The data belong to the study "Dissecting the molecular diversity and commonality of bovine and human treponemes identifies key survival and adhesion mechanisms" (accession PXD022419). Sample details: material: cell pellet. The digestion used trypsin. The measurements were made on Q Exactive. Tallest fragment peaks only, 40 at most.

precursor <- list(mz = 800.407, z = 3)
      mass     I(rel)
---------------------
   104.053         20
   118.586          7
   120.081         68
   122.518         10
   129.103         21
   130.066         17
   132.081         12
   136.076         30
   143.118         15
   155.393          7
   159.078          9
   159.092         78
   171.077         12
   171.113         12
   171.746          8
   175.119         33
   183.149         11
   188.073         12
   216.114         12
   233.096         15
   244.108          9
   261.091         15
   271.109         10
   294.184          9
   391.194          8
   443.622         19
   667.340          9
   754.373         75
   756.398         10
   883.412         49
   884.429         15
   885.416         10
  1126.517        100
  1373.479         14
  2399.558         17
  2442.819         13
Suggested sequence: MELGLFTPITGIGWESYLSER
Est. probability: 0.90
Intensity explained: 71%; Bonds covered: 7 of 20; Protein: Diguanylate cyclase (GGDEF) domain protein (FUT82_10850, A0A0B7GT23); Residues: 293-313; Precursor neutral mass: 2398.199 Da
Identified fragments:
104.05,M immonium
120.08,F immonium
136.08,Y immonium
143.12,internal LG-28
159.08,internal TG
159.09,W immonium
171.11,internal LG
175.12,y1
216.11,internal GW-28
233.10,a2
244.11,internal GW
261.09,b2
391.19,y3
667.34,y5
754.37,y6
883.41,y7
1126.52,y9